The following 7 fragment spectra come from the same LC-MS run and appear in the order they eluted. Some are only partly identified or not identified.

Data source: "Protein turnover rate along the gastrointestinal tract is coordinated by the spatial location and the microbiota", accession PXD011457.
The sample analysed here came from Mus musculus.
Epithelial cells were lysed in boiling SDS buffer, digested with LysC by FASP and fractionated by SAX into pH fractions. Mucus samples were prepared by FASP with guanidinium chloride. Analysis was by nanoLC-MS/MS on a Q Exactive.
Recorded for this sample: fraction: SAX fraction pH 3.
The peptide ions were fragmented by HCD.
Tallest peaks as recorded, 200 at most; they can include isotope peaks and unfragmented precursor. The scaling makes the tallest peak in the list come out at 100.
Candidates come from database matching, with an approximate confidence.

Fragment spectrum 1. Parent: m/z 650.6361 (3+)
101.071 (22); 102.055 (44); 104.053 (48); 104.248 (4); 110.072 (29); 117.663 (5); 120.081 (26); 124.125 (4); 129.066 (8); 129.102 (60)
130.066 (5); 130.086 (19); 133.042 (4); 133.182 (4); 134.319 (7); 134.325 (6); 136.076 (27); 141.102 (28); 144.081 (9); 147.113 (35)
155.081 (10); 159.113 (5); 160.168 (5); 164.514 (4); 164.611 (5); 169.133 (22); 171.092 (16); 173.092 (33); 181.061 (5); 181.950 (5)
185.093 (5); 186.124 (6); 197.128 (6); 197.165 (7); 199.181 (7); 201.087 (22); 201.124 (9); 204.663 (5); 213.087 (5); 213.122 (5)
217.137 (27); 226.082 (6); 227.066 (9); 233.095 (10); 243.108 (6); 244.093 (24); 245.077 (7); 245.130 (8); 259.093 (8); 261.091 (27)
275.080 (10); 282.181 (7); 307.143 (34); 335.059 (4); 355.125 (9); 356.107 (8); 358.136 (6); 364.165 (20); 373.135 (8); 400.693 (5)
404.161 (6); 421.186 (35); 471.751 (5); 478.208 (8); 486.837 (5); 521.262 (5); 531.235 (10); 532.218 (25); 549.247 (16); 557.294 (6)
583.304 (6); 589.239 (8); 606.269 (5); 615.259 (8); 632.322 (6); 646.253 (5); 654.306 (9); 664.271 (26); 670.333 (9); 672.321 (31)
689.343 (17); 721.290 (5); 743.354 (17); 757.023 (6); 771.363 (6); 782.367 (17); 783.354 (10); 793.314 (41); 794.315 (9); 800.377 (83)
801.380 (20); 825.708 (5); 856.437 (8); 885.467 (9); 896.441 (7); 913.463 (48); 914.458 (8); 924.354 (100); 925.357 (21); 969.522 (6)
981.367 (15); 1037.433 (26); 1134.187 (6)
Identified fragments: 147.113 (y_1 +K), 307.143 (y_2 +C(cam)), 421.186 (y_3 +N), 549.247 (y_4 +Q), 664.271 (y_5 +D), 793.314 (y_6 +E), 924.354 (y_7 +M), 1037.433 (y_8 +I), 186.124 (b_1 +(cam)-K), 557.294 (b_4 +LEE), 672.321 (b_5 +D), 800.377 (b_6 +Q), 400.693 (b_6^2), 913.463 (b_7 +I), 129.102 (y_1-H2O), 130.086 (y_1-NH3), 404.161 (y_3-NH3), 531.235 (y_4-H2O), 532.218 (y_4-NH3), 282.181 (b_2-NH3), 141.102 (b_2-H2O^2), 654.306 (b_5-H2O), 782.367 (b_6-H2O), 783.354 (b_6-NH3), 896.441 (b_7-NH3), 885.467 (a_7), 217.137 (internal-IM-CO), 227.066 (internal-ED-H2O), 233.095 (internal-ME-CO), 243.108 (internal-QN), 244.093 (internal-DQ), 245.077 (internal-ED), 245.130 (internal-IM), 259.093 (internal-EE), 261.091 (internal-ME), 275.080 (internal-NC(cam)), 355.125 (internal-EDQ-H2O), 358.136 (internal-DQN), 373.135 (internal-EDQ), 101.071 (immonium Q), 102.055 (immonium E), 104.053 (immonium M), 133.042 (immonium C(cam)), 794.315 (y_6 M+1), 801.380 (b_6 M+1), 914.458 (b_7 M+1), 925.357 (y_7 M+1)
Putative peptide: (cam)-KLEEDQIIMEDQNC(cam)K 85%
Bonds covered: 12 of 14 | Neutral mass: 1948.886 Da

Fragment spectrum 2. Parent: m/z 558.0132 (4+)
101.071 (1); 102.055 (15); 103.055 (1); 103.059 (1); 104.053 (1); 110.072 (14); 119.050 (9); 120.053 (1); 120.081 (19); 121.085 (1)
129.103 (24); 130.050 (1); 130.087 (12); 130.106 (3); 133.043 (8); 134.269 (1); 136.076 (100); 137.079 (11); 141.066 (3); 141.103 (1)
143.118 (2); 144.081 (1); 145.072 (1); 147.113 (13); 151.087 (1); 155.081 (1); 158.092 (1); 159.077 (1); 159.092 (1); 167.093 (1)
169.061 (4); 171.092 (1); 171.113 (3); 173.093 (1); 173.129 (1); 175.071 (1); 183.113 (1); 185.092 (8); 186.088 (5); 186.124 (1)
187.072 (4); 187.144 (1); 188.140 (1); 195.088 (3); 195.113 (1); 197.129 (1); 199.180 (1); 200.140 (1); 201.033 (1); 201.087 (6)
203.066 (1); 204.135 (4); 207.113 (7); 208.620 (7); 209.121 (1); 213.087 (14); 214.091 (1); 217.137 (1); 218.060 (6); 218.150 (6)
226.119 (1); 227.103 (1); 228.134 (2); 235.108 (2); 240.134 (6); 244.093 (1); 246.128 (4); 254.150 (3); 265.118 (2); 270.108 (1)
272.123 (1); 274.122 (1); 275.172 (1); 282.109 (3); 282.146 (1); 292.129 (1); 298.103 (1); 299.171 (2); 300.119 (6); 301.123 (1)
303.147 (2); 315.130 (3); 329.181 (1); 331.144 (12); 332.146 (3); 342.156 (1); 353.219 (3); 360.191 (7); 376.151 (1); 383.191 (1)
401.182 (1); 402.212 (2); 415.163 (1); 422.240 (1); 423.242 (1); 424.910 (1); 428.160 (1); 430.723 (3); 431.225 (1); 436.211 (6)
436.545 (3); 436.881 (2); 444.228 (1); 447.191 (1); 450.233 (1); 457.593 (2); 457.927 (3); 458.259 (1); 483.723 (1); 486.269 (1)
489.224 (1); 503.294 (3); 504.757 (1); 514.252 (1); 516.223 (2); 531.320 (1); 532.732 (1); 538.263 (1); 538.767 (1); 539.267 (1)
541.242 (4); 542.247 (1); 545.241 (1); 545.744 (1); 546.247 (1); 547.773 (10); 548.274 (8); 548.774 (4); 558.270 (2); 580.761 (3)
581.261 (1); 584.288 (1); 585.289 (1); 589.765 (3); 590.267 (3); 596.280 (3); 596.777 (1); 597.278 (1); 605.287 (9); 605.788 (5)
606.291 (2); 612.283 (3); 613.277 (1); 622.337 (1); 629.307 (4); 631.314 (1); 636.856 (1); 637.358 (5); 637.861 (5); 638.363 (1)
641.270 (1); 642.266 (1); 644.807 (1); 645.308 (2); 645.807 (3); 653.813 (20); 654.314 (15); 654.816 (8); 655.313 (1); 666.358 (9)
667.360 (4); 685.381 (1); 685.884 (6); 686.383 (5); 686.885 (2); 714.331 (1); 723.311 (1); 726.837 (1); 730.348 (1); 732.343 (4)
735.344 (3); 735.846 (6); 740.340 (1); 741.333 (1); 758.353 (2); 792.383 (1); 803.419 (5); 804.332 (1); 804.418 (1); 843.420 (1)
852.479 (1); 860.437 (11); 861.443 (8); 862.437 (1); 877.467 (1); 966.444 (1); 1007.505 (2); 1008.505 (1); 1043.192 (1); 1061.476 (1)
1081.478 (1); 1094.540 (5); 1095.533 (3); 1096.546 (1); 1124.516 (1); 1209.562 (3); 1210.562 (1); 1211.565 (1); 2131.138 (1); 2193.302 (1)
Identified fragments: 147.113 (y_1 +K), 218.150 (y_2 +A), 503.294 (y_4 +RE), 666.358 (y_5 +Y), 803.419 (y_6 +H), 402.212 (y_6^2), 860.437 (y_7 +G), 430.723 (y_7^2), 1007.505 (y_8 +F), 1094.540 (y_9 +S), 547.773 (y_9^2), 1209.562 (y_10 +D), 605.287 (y_10^2), 653.813 (y_11^2 +P), 436.211 (y_11^3), 735.344 (y_12^2 +Y), 171.113 (b_2 +LG), 331.144 (b_3 +C(cam)), 444.228 (b_4 +I), 629.307 (b_6 +NA), 758.353 (b_7 +E), 129.103 (y_1-H2O), 130.087 (y_1-NH3), 200.140 (y_2-H2O), 329.181 (y_3-H2O), 486.269 (y_4-NH3), 843.420 (y_7-NH3), 538.767 (y_9-H2O^2), 596.280 (y_10-H2O^2), 644.807 (y_11-H2O^2), 726.837 (y_12-NH3^2), 541.242 (b_5-NH3), 612.283 (b_6-NH3), 740.340 (b_7-H2O), 143.118 (a_2), 303.147 (a_3), 158.092 (internal-NA-CO), 167.093 (internal-GH-CO), 173.093 (internal-AE-CO), 175.071 (internal-DS-CO), 185.092 (internal-PD-CO), 186.088 (internal-NA), 195.088 (internal-GH), 201.087 (internal-AE), 203.066 (internal-DS), 207.113 (internal-SF-CO), 213.087 (internal-PD), 218.060 (internal-GC(cam)), 228.134 (internal-IN), 235.108 (internal-SF), 246.128 (internal-C(cam)I-CO), 274.122 (internal-C(cam)I), 282.109 (internal-PDS-H2O), 292.129 (internal-SFG), 299.171 (internal-INA), 300.119 (internal-PDS), 315.130 (internal-NAE), 342.156 (internal-FGH), 376.151 (internal-YPD), 447.191 (internal-PDSF), 514.252 (internal-GHYR), 641.270 (internal-PDSFGH), 102.055 (immonium E), 110.072 (immonium H), 120.081 (immonium F), 133.043 (immonium C(cam)), 136.076 (immonium Y), 103.059 (immonium E M+1), 121.085 (immonium F M+1), 130.106 (y_1-H2O M+1), 137.079 (immonium Y M+1), 214.091 (internal-PD M+1), 301.123 (internal-PDS M+1), 332.146 (b_3 M+1), 431.225 (y_7^2 M+1), 436.545 (y_11^3 M+1), 436.881 (y_11^3 M+2), 539.267 (y_9-H2O^2 M+1), 542.247 (b_5-NH3 M+1), 548.274 (y_9^2 M+1), 548.774 (y_9^2 M+2), 596.777 (y_10-H2O^2 M+1), 597.278 (y_10-H2O^2 M+2), 605.788 (y_10^2 M+1), 606.291 (y_10^2 M+2), 645.308 (y_11-H2O^2 M+1), 645.807 (y_11-H2O^2 M+2), 654.314 (y_11^2 M+1), 654.816 (y_11^2 M+2), 655.313 (y_11^2 M+3), 667.360 (y_5 M+1), 735.846 (y_12^2 M+1), 804.418 (y_6 M+1), 861.443 (y_7 M+1), 1008.505 (y_8 M+1), 1095.533 (y_9 M+1), 1096.546 (y_9 M+2), 1210.562 (y_10 M+1), 1211.565 (y_10 M+2)
Putative peptide: LGC(cam)INAEYPDSFGHYREAK with an M+2 precursor 99%
Bonds covered: 15 of 18 | Neutral mass: 2228.024 Da (M+2 peak)

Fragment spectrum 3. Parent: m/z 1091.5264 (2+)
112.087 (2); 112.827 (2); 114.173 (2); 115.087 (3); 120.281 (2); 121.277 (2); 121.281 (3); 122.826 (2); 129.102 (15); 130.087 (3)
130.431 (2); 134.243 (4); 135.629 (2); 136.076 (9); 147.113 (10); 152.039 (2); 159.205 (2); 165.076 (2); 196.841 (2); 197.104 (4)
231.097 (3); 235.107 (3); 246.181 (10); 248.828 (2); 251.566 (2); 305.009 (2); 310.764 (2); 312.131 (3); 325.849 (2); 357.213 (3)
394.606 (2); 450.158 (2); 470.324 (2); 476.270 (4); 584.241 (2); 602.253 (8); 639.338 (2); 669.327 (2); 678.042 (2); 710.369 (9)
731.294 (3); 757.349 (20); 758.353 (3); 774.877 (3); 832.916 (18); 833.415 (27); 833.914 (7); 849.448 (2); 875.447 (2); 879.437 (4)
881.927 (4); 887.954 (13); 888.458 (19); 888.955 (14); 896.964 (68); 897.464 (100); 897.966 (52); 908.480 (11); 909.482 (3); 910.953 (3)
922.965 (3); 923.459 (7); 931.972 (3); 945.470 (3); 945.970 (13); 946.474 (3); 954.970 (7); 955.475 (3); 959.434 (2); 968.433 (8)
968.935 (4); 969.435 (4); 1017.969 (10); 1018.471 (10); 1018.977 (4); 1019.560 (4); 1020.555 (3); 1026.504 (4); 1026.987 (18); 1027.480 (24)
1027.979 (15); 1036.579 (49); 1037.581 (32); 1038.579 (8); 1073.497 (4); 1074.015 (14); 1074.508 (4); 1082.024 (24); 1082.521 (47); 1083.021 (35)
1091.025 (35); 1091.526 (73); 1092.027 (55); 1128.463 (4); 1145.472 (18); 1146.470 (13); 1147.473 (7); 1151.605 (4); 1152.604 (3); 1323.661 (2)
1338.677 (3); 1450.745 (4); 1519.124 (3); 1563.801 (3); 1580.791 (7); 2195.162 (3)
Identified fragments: 147.113 (y_1 +K), 246.181 (y_2 +V), 476.270 (y_4 +TE), 639.338 (y_5 +Y), 710.369 (y_6 +A), 1036.579 (y_9 +GLR), 1151.605 (y_10 +D), 1450.745 (y_13 +LGE), 896.964 (y_16^2 +GRE), 1026.504 (y_19^2 +SGN(deam)), 602.253 (b_6), 731.294 (b_7 +E), 1145.472 (b_11), 968.433 (b_18^2), 1017.969 (b_19^2 +V), 129.102 (y_1-H2O), 130.087 (y_1-NH3), 357.213 (y_3-H2O), 849.448 (y_7-NH3), 1019.560 (y_9-NH3), 887.954 (y_16-H2O^2), 888.458 (y_16-NH3^2), 945.470 (y_17-H2O^2), 945.970 (y_17-NH3^2), 584.241 (b_6-H2O), 959.434 (b_18-H2O^2), 1082.024 (precursor-H2O^2), 1082.521 (precursor-NH3^2), 1091.025 (precursor^2), 231.097 (internal-TE), 235.107 (internal-AY), 112.087 (immonium R-NH3), 136.076 (immonium Y), 888.955 (y_16-NH3^2 M+1), 897.464 (y_16^2 M+1), 897.966 (y_16^2 M+2), 946.474 (y_17-NH3^2 M+1), 968.935 (b_18^2 M+1), 969.435 (b_18^2 M+2), 1018.471 (b_19^2 M+1), 1018.977 (b_19^2 M+2), 1020.555 (y_9-NH3 M+1), 1037.581 (y_9 M+1), 1038.579 (y_9 M+2), 1083.021 (precursor-NH3^2 M+1), 1091.526 (precursor^2 M+1), 1092.027 (precursor^2 M+2), 1146.470 (b_11 M+1), 1147.473 (b_11 M+2), 1152.604 (y_10 M+1)
Putative peptide: ESGN(deam)GRELGEDGLRAYTEVK with an M+1 precursor 90%
Bonds covered: 11 of 19 | Neutral mass: 2181.038 Da (M+1 peak)

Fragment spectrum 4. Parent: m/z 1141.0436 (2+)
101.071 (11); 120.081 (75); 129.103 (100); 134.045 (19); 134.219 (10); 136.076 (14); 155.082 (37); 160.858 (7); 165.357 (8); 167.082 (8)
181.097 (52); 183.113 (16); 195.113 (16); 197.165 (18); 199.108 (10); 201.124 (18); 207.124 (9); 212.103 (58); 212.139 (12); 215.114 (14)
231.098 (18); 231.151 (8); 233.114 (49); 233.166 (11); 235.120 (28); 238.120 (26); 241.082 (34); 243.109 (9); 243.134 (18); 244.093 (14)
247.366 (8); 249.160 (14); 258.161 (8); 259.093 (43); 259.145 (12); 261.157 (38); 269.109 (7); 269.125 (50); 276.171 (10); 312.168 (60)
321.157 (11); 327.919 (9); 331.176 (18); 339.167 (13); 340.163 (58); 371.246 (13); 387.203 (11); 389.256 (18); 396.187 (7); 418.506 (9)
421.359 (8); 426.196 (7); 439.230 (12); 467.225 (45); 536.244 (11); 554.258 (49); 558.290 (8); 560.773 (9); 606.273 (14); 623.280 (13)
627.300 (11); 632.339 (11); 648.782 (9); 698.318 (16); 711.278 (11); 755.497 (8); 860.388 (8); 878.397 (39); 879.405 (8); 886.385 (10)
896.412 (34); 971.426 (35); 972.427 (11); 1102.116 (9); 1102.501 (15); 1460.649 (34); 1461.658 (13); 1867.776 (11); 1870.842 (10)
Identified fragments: 261.157 (y_2 +NK), 606.273 (y_5 +TED), 971.426 (y_8 +PHM), 276.171 (b_2 +KF), 389.256 (b_3 +I), 632.339 (b_5 +QD), 129.103 (y_1-H2O), 258.161 (b_2-H2O), 259.145 (b_2-NH3), 371.246 (b_3-H2O), 101.071 (immonium Q), 120.081 (immonium F), 972.427 (y_8 M+1)
Putative peptide: KFIQDSIFGLC(cam)PHMTEDNK with an M+1 precursor 85%
Bonds covered: 6 of 18 | Neutral mass: 2280.073 Da (M+1 peak)

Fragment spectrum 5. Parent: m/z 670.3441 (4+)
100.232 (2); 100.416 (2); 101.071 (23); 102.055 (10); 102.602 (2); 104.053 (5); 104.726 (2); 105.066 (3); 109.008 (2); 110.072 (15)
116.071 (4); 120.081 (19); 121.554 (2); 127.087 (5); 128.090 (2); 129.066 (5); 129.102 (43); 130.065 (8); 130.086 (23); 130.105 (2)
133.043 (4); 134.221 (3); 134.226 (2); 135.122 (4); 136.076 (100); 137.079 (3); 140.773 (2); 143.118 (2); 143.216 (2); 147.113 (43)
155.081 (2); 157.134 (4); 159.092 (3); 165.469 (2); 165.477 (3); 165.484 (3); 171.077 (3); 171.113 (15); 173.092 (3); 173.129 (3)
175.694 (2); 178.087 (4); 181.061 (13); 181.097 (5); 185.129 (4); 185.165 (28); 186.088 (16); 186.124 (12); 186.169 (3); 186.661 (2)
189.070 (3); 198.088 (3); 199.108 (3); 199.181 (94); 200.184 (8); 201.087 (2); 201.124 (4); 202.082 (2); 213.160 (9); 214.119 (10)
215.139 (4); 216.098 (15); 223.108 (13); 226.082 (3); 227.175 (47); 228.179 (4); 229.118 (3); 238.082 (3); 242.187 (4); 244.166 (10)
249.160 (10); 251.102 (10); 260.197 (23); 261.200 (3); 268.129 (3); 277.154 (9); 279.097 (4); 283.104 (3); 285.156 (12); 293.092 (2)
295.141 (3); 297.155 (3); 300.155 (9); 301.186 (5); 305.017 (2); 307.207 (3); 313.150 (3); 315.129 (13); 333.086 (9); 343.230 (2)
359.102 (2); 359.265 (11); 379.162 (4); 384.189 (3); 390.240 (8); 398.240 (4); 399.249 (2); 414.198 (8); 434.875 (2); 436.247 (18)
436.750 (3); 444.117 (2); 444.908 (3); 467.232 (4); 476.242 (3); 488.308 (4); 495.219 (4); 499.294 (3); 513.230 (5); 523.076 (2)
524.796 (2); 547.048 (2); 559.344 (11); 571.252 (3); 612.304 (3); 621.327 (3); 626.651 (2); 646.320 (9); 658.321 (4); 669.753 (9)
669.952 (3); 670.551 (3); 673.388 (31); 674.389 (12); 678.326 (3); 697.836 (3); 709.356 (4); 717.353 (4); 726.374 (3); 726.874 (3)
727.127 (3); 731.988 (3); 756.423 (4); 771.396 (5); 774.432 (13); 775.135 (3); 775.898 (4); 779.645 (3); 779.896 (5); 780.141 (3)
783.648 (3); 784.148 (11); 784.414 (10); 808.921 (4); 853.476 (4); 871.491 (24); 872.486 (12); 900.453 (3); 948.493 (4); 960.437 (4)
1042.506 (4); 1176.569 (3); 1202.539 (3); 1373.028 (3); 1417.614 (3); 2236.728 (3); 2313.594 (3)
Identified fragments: 147.113 (y_1 +K), 260.197 (y_2 +L), 359.265 (y_3 +V), 488.308 (y_4 +E), 559.344 (y_5 +A), 673.388 (y_6 +N), 774.432 (y_7 +T), 871.491 (y_8 +P), 436.247 (y_8^2), 227.175 (b_2 +IL), 390.240 (b_3 +Y), 697.836 (b_12^2), 129.102 (y_1-H2O), 130.086 (y_1-NH3), 242.187 (y_2-H2O), 756.423 (y_7-H2O), 853.476 (y_8-H2O), 948.493 (y_18-NH3^2), 199.181 (a_2), 143.118 (internal-LG-CO), 157.134 (internal-AL-CO), 171.113 (internal-LG), 173.092 (internal-AE-CO), 181.097 (internal-PT-H2O), 185.129 (internal-AL), 185.165 (internal-VL-CO), 186.088 (internal-GQ), 198.088 (internal-SQ-H2O), 199.108 (internal-PT), 201.087 (internal-AE), 201.124 (internal-EV-CO), 213.160 (internal-VL), 216.098 (internal-SQ), 223.108 (internal-YS-CO), 229.118 (internal-EV), 249.160 (internal-LY-CO), 251.102 (internal-YS), 277.154 (internal-LY), 295.141 (internal-NPT-H2O), 300.155 (internal-AEV), 313.150 (internal-NPT), 315.129 (internal-NAE), 333.086 (internal-C(cam)GD), 379.162 (internal-YSQ), 384.189 (internal-PTNA), 414.198 (internal-NAEV), 513.230 (internal-PTNAE), 101.071 (immonium Q), 102.055 (immonium E), 104.053 (immonium M), 133.043 (immonium C(cam)), 136.076 (immonium Y), 130.105 (y_1-H2O M+1), 137.079 (immonium Y M+1), 186.169 (internal-VL-CO M+1), 200.184 (a_2 M+1), 228.179 (b_2 M+1), 261.200 (y_2 M+1), 436.750 (y_8^2 M+1), 674.389 (y_6 M+1)
Putative peptide: ILYSQC(cam)GDVMRALGQNPTNAEVLK with an M+1 precursor 90%
Bonds covered: 11 of 23 | Neutral mass: 2677.347 Da (M+1 peak)

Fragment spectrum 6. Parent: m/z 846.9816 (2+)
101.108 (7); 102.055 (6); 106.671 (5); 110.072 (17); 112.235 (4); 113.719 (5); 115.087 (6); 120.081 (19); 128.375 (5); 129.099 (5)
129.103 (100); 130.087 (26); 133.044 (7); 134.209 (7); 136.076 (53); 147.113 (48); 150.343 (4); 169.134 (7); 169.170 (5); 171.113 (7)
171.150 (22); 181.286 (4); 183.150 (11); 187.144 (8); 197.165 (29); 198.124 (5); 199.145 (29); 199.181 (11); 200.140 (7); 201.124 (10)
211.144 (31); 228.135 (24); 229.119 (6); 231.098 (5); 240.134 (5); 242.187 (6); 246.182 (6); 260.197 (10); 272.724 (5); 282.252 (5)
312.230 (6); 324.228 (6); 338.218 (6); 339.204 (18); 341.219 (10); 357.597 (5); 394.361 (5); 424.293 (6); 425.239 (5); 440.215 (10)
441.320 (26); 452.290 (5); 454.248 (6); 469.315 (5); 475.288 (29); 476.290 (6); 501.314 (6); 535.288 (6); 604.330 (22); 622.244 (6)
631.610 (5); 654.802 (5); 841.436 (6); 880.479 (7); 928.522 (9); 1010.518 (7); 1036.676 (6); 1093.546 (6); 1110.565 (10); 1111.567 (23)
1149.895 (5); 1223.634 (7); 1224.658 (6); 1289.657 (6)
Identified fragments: 147.113 (y_1 +K), 260.197 (y_2 +L), 475.288 (y_5 +GGT), 604.330 (y_6 +E), 880.479 (y_8 +YI), 1110.565 (y_10 +TE), 242.187 (b_2 +KL), 469.315 (b_4 +NL), 129.103 (y_1-H2O), 130.087 (y_1-NH3), 1093.546 (y_10-NH3), 338.218 (b_3-H2O), 339.204 (b_3-NH3), 452.290 (b_4-NH3), 101.108 (a_1), 441.320 (a_4), 341.219 (internal-LNL), 102.055 (immonium E), 136.076 (immonium Y), 476.290 (y_5 M+1), 1111.567 (y_10 M+1)
Putative peptide: KLNLLTEYIEGGTLK with an M+1 precursor 99%
Bonds covered: 8 of 14 | Neutral mass: 1691.949 Da (M+1 peak)

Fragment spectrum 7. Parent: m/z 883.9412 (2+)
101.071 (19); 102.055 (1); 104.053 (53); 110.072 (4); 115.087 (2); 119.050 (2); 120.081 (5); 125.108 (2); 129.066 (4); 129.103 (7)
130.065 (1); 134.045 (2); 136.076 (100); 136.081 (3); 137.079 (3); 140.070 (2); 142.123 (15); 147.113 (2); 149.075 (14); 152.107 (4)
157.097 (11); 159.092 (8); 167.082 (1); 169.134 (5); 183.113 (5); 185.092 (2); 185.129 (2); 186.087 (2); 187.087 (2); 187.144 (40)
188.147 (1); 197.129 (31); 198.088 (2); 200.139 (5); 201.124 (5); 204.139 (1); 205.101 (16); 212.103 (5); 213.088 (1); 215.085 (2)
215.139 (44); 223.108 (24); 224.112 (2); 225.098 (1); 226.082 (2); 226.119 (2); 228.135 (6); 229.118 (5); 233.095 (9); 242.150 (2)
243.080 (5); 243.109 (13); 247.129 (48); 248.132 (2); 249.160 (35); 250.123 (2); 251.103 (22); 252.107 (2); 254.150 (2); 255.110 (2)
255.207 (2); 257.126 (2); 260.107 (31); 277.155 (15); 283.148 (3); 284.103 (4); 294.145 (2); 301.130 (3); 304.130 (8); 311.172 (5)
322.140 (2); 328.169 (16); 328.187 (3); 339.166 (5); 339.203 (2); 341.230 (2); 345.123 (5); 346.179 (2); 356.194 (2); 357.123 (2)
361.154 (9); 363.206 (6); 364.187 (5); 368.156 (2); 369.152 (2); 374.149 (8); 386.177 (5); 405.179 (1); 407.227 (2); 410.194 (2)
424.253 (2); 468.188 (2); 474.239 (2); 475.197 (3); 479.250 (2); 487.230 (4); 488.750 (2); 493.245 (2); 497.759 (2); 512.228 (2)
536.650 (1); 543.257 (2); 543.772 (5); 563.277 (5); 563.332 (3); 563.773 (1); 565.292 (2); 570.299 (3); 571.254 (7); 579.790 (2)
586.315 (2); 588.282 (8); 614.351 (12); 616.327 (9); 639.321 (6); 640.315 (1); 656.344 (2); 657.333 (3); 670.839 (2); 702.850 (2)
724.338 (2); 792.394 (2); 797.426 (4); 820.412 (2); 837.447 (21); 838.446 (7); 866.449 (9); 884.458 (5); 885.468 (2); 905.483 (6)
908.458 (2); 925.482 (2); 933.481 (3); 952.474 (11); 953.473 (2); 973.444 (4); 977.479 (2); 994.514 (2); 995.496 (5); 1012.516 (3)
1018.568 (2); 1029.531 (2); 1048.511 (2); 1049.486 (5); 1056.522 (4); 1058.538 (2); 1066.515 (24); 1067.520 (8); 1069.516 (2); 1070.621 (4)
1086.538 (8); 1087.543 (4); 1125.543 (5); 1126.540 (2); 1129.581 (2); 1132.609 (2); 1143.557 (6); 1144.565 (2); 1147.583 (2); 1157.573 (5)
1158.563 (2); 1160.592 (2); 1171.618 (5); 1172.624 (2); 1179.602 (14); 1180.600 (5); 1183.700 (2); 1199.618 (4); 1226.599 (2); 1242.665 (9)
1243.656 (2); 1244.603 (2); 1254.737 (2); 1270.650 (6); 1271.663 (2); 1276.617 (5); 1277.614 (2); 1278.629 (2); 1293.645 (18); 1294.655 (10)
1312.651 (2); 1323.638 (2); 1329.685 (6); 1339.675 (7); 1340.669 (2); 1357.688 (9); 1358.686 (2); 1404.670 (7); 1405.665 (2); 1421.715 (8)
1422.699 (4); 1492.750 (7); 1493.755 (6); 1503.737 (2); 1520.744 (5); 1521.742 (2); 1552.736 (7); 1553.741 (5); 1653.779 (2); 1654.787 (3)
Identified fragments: 134.045 (y_1 +D), 247.129 (y_2 +L), 410.194 (y_3 +Y), 837.447 (y_7), 952.474 (y_8 +D), 1066.515 (y_9 +N), 1179.602 (y_10 +L), 1293.645 (y_11 +N), 1421.715 (y_12 +Q), 1552.736 (y_13 +M), 1653.779 (y_14 +T), 215.139 (b_2 +IT), 346.179 (b_3 +M), 474.239 (b_4 +Q), 588.282 (b_5 +N), 1086.538 (b_9), 543.772 (b_9^2), 1199.618 (b_10 +L), 1270.650 (b_11 +A), 1357.688 (b_12 +S), 1520.744 (b_13 +Y), 229.118 (y_2-H2O), 1048.511 (y_9-H2O), 1049.486 (y_9-NH3), 1276.617 (y_11-NH3), 1404.670 (y_12-NH3), 197.129 (b_2-H2O), 328.169 (b_3-H2O), 571.254 (b_5-NH3), 1069.516 (b_9-NH3), 1339.675 (b_12-H2O), 670.839 (b_12-NH3^2), 1503.737 (b_13-NH3), 187.144 (a_2), 1058.538 (a_9), 1242.665 (a_11), 1492.750 (a_13), 185.129 (internal-LA), 200.139 (internal-NL-CO), 205.101 (internal-TM-CO), 215.085 (internal-TM-H2O), 223.108 (internal-SY-CO), 228.135 (internal-NL), 233.095 (internal-TM), 243.109 (internal-QN), 249.160 (internal-YL-CO), 251.103 (internal-SY), 260.107 (internal-MQ), 277.155 (internal-YL), 304.130 (internal-ASY-H2O), 322.140 (internal-ASY), 341.230 (internal-RLA), 356.194 (internal-QNL), 361.154 (internal-TMQ), 364.187 (internal-SYL), 374.149 (internal-MQN), 386.177 (internal-NDR), 475.197 (internal-TMQN), 487.230 (internal-MQNL), 101.071 (immonium Q), 104.053 (immonium M), 136.076 (immonium Y), 137.079 (immonium Y M+1), 188.147 (a_2 M+1), 224.112 (internal-SY-CO M+1), 248.132 (y_2 M+1), 252.107 (internal-SY M+1), 838.446 (y_7 M+1), 953.473 (y_8 M+1), 1067.520 (y_9 M+1), 1087.543 (b_9 M+1), 1180.600 (y_10 M+1), 1271.663 (b_11 M+1), 1277.614 (y_11-NH3 M+1), 1278.629 (y_11-NH3 M+2), 1294.655 (y_11 M+1), 1340.669 (b_12-H2O M+1), 1358.686 (b_12 M+1), 1405.665 (y_12-NH3 M+1), 1493.755 (a_13 M+1), 1521.742 (b_13 M+1), 1553.741 (y_13 M+1), 1654.787 (y_14 M+1)
Putative peptide: ITMQNLNDRLASYLD 75%; alternatively LTMQNLNDRLASYLD 25%
Neutral mass: 1765.868 Da